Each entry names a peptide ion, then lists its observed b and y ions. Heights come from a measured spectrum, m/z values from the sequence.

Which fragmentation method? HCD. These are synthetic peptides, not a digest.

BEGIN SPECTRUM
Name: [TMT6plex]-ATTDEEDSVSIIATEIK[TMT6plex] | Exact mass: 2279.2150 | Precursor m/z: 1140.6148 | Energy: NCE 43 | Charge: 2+
| 301.207 | 74.0 | b1
| 376.276 | 99.0 | y1
| 402.255 | 37.0 | b2
| 489.360 | 52.0 | y2
| 503.303 | 21.0 | b3
| 618.330 | 100.0 | b4
| 719.450 | 20.0 | y4
| 747.372 | 40.0 | b5
| 790.487 | 28.0 | y5
| 876.415 | 28.0 | b6
| 903.571 | 16.0 | y6
| 991.442 | 81.0 | b7
| 1016.655 | 6.0 | y7
| 1078.474 | 43.0 | b8
| 1103.687 | 6.0 | y8
| 1177.542 | 19.0 | b9
| 1264.574 | 29.0 | b10
| 1289.788 | 4.0 | y10
| 1377.658 | 5.0 | b11
| 1490.742 | 4.0 | b12
END SPECTRUM

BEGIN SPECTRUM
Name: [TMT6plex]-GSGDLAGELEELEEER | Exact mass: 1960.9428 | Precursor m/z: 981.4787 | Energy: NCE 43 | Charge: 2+
| 175.119 | 57.0 | y1
| 287.192 | 14.0 | b1
| 304.162 | 44.0 | y2
| 374.224 | 10.0 | b2
| 431.245 | 7.0 | b3
| 433.204 | 19.0 | y3
| 546.272 | 100.0 | b4
| 562.247 | 7.0 | y4
| 659.356 | 27.0 | b5
| 675.331 | 21.0 | y5
| 730.393 | 29.0 | b6
| 787.415 | 21.0 | b7
| 804.373 | 14.0 | y6
| 916.457 | 44.0 | b8
| 933.416 | 4.0 | y7
| 1029.541 | 9.0 | b9
| 1046.500 | 11.0 | y8
| 1158.584 | 8.0 | b10
| 1175.543 | 2.0 | y9
| 1232.564 | 7.0 | y10
| 1287.627 | 7.0 | b11
| 1303.601 | 7.0 | y11
| 1416.685 | 14.0 | y12
| 1529.753 | 2.0 | b13
END SPECTRUM

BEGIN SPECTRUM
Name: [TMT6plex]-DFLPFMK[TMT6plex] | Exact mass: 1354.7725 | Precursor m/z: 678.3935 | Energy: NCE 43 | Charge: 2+
| 345.197 | 100.0 | b1
| 376.276 | 33.0 | y1
| 492.266 | 75.0 | b2
| 507.316 | 24.0 | y2
| 605.350 | 33.0 | b3
| 654.385 | 8.0 | y3
| 702.402 | 3.0 | b4
| 751.437 | 45.0 | y4
| 849.471 | 5.0 | b5
| 864.521 | 4.0 | y5
| 980.511 | 1.0 | b6
| 1011.590 | 2.0 | y6
END SPECTRUM

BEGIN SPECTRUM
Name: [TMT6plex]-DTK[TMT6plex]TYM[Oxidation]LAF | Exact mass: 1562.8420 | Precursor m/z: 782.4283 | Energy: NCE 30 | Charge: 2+
| 166.086 | 8.3 | y1
| 237.123 | 8.3 | y2
| 345.197 | 33.3 | b1
| 350.207 | 1.2 | y3
| 446.245 | 6.0 | b2
| 452.779 | 20.2 | b4++
| 534.310 | 70.2 | b5++
| 607.828 | 100.0 | b6++
| 664.370 | 83.3 | b7++
| 699.889 | 95.2 | b8++
| 803.503 | 3.6 | b3
| 904.550 | 2.4 | b4
| 1067.614 | 4.8 | b5
| 1214.649 | 1.2 | b6
| 1219.659 | 2.4 | y8
| 1327.733 | 1.2 | b7
END SPECTRUM

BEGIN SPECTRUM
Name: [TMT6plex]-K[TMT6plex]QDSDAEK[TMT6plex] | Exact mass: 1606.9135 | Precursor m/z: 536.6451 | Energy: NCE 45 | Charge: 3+
| 358.247 | 11.0 | b2++
| 376.276 | 100.0 | y1
| 415.760 | 90.0 | b3++
| 459.276 | 14.0 | b4++
| 505.318 | 29.0 | y2
| 516.790 | 92.0 | b5++
| 576.355 | 84.0 | y3
| 587.428 | 10.0 | b1
| 616.830 | 13.0 | b7++
| 691.382 | 18.0 | y4
| 778.414 | 39.0 | y5
| 830.514 | 18.0 | b3
| 893.441 | 24.0 | y6
| 1021.500 | 10.0 | y7
| 1032.573 | 22.0 | b5
END SPECTRUM

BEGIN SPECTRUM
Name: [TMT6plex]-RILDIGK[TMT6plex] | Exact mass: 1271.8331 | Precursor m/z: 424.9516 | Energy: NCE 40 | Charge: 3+
| 193.639 | 32.0 | b1++
| 250.181 | 7.0 | b2++
| 306.723 | 10.0 | b3++
| 364.237 | 96.0 | b4++
| 376.276 | 20.0 | y1
| 386.271 | 12.0 | b1
| 420.779 | 2.0 | b5++
| 433.297 | 100.0 | y2
| 449.290 | 3.0 | b6++
| 499.355 | 4.0 | b2
| 546.381 | 39.0 | y3
| 612.439 | 6.0 | b3
| 661.408 | 14.0 | y4
| 727.466 | 24.0 | b4
| 774.492 | 4.0 | y5
| 840.550 | 2.0 | b5
| 887.576 | 2.0 | y6
| 897.572 | 3.0 | b6
END SPECTRUM

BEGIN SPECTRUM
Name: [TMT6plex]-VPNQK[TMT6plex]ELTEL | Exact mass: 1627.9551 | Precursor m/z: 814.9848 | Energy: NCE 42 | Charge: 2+
| 132.102 | 1.0 | y1
| 329.239 | 100.0 | b1
| 426.291 | 2.0 | b2
| 513.329 | 6.0 | b5++
| 540.334 | 4.0 | b3
| 577.850 | 19.0 | b6++
| 634.392 | 6.0 | b7++
| 668.393 | 4.0 | b4
| 684.916 | 3.0 | b8++
| 749.438 | 3.0 | b9++
| 961.577 | 7.0 | y6
| 1089.635 | 3.0 | y7
| 1203.678 | 4.0 | y8
| 1300.731 | 22.0 | y9
END SPECTRUM

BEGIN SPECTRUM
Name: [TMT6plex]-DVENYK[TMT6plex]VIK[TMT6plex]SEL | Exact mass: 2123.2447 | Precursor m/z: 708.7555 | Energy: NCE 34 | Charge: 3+
| 345.197 | 100.0 | b1
| 444.266 | 32.0 | b2
| 573.308 | 38.0 | b3
| 604.340 | 70.0 | b6++
| 637.926 | 15.0 | y7++
| 653.874 | 60.0 | b7++
| 687.351 | 26.0 | b4
| 705.434 | 58.0 | y4
| 710.416 | 47.0 | b8++
| 719.458 | 24.0 | y8++
| 776.479 | 24.0 | y9++
| 818.518 | 36.0 | y5
| 841.000 | 21.0 | y10++
| 850.414 | 14.0 | b5
| 890.535 | 31.0 | y11++
| 917.587 | 23.0 | y6
| 1207.672 | 4.0 | b6
| 1306.741 | 4.0 | b7
| 1419.825 | 4.0 | b8
END SPECTRUM

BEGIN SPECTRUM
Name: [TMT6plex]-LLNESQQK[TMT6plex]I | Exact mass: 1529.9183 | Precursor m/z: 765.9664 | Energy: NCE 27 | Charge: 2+
| 343.254 | 51.0 | b1
| 456.338 | 34.0 | b2
| 489.360 | 15.0 | y2
| 570.381 | 14.0 | b3
| 617.418 | 10.0 | y3
| 699.424 | 28.0 | b4
| 700.419 | 100.0 | b8++
| 745.477 | 7.0 | y4
| 786.456 | 8.0 | b5
| 832.509 | 28.0 | y5
| 914.514 | 7.0 | b6
| 961.552 | 9.0 | y6
| 1042.573 | 8.0 | b7
| 1075.594 | 22.0 | y7
| 1188.679 | 26.0 | y8
END SPECTRUM

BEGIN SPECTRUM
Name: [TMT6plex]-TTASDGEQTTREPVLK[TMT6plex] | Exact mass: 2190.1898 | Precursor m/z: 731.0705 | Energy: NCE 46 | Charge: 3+
| 331.218 | 60.0 | b1
| 376.276 | 100.0 | y1
| 432.266 | 49.0 | b2
| 485.816 | 4.0 | y6++
| 489.360 | 85.0 | y2
| 503.303 | 46.0 | b3
| 536.340 | 3.0 | y7++
| 586.864 | 2.0 | y8++
| 588.428 | 21.0 | y3
| 590.335 | 30.0 | b4
| 650.893 | 7.0 | y9++
| 685.481 | 80.0 | y4
| 705.362 | 83.0 | b5
| 715.414 | 1.0 | y10++
| 743.925 | 18.0 | y11++
| 753.865 | 2.0 | b12++
| 762.383 | 47.0 | b6
| 814.524 | 12.0 | y5
| 851.926 | 1.0 | b14++
| 880.473 | 2.0 | y14++
| 891.426 | 47.0 | b7
| 908.468 | 7.0 | b15++
| 930.997 | 2.0 | y15++
| 1019.484 | 15.0 | b8
| 1071.672 | 2.0 | y7
| 1120.532 | 4.0 | b9
| 1221.580 | 3.0 | b10
| 1486.843 | 2.0 | y11
| 1601.870 | 1.0 | y12
| 1603.776 | 2.0 | b13
| 1688.902 | 1.0 | y13
END SPECTRUM

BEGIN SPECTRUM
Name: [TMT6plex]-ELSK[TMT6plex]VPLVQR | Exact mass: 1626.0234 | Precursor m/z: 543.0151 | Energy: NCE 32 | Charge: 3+
| 175.119 | 69.0 | y1
| 303.178 | 6.0 | y2
| 359.213 | 20.0 | b1
| 458.797 | 35.0 | b4++
| 472.297 | 10.0 | b2
| 508.331 | 81.0 | b5++
| 556.858 | 7.0 | b6++
| 578.374 | 11.0 | y8++
| 612.383 | 41.0 | y5
| 613.400 | 100.0 | b7++
| 634.916 | 20.0 | y9++
| 662.934 | 48.0 | b8++
| 711.451 | 7.0 | y6
| 726.963 | 45.0 | b9++
END SPECTRUM

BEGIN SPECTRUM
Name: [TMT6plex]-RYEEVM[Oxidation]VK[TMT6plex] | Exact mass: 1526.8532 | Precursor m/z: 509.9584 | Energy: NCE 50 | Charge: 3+
| 193.639 | 36.0 | b1++
| 275.171 | 6.0 | b2++
| 339.692 | 69.0 | b3++
| 376.276 | 100.0 | y1
| 386.271 | 25.0 | b1
| 404.214 | 69.0 | b4++
| 453.748 | 14.0 | b5++
| 475.344 | 41.0 | y2
| 549.335 | 7.0 | b2
| 678.377 | 25.0 | b3
| 807.420 | 48.0 | b4
| 906.488 | 12.0 | b5
| 1152.592 | 3.0 | b7
END SPECTRUM

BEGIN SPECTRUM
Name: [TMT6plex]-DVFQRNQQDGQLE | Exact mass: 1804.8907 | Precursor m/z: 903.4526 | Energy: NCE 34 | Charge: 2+
| 148.060 | 7.0 | y1
| 261.145 | 9.0 | y2
| 345.197 | 51.0 | b1
| 444.266 | 20.0 | b2
| 495.272 | 6.0 | b6++
| 559.301 | 6.0 | b7++
| 591.334 | 18.0 | b3
| 623.331 | 10.0 | b8++
| 680.844 | 100.0 | b9++
| 709.355 | 15.0 | b10++
| 719.393 | 16.0 | b4
| 773.384 | 48.0 | b11++
| 829.926 | 13.0 | b12++
| 875.494 | 3.0 | b5
| 989.537 | 3.0 | b6
| 1087.513 | 3.0 | y9
| 1117.595 | 3.0 | b7
| 1215.571 | 3.0 | y10
| 1245.654 | 1.0 | b8
| 1360.681 | 4.0 | b9
| 1362.640 | 4.0 | y11
| 1417.702 | 2.0 | b10
| 1461.708 | 8.0 | y12
| 1545.761 | 1.0 | b11
END SPECTRUM